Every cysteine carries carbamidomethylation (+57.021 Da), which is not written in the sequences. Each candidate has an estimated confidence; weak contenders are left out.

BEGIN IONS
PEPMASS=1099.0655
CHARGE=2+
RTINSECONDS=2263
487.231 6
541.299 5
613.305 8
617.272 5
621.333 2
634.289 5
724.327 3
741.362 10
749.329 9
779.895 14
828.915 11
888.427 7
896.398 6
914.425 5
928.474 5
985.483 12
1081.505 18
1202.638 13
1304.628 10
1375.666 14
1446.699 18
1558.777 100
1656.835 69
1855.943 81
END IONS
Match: DKSPLPIAAYQVSGEYSMIK
Confidence: fairly confident, 90%
Formula: C99H157N23O31S; Monoisotopic mass: 2196.1137 Da; Share of listed intensity explained: 31%; Bonds covered: 5 of 19; Residues whose order the peaks leave open: D1-L5, P6-I7, Y10-V12, S13-K20
Interpreted peaks:
541.299 → b(5)
621.333 → b(6)-NH3
828.915 → y(15) 2+
914.425 → y(8)
1304.628 → y(11)
1375.666 → y(12)
1446.699 → y(13)
1656.835 → y(15)

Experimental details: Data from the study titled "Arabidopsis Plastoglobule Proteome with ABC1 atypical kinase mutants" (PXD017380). The sample material stems from Arabidopsis thaliana. Recorded for this sample: strain: Col-0; time: 2.5 weeks growth; medium: soil, 16 hour photoperiod. Proteins were proteolysed with trypsin. Instrument used: Q Exactive.